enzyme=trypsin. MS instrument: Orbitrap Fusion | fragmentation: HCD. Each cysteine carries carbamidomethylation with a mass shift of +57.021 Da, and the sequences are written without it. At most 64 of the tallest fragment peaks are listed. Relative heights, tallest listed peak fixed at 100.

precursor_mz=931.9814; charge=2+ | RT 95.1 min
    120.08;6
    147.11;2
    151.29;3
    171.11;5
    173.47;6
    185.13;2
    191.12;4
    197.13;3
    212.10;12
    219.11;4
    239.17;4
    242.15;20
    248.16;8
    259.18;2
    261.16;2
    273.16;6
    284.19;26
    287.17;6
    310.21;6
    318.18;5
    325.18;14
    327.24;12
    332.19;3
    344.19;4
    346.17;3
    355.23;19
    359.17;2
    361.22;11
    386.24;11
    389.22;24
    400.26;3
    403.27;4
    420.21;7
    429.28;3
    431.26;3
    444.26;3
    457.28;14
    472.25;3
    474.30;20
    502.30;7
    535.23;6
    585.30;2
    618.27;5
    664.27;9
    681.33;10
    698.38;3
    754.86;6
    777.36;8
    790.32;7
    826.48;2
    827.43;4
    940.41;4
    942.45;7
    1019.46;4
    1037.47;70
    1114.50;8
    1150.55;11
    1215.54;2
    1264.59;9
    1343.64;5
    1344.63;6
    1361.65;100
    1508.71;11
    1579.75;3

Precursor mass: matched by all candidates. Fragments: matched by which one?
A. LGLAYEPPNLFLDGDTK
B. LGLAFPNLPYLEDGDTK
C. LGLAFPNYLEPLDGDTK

B
b and y ions matched: 10 for A, 20 for B and 15 for C.

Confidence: confident, 99%
Matched peaks: 120.08 -> imm F | 147.11 -> y1 | 171.11 -> b2 | 185.13 -> LA internal | 191.12 -> AF-CO internal | 212.10 -> PN internal | 219.11 -> AF internal | 242.15 -> GLA internal | 248.16 -> y2 | 284.19 -> b3 | 325.18 -> PNL internal | 327.24 -> a4 | 332.19 -> LAF internal | 355.23 -> b4 | 359.17 -> FPN internal | 389.22 -> GLAF internal | 420.21 -> y4 | 472.25 -> FPNL internal | 474.30 -> a5 | 502.30 -> b5 | 535.23 -> y5 | 585.30 -> PNLPY internal | 618.27 -> PYLED internal | 664.27 -> y6 | 681.33 -> y12++ | 698.38 -> PNLPYL internal | 754.86 -> y13++ | 777.36 -> y7 | 826.48 -> b8 | 940.41 -> y8 | 1019.46 -> y9-H2O | 1037.47 -> y9 | 1150.55 -> y10 | 1264.59 -> y11 | 1343.64 -> y12-H2O | 1344.63 -> y12-NH3 | 1361.65 -> y12 | 1508.71 -> y13 | 1579.75 -> y14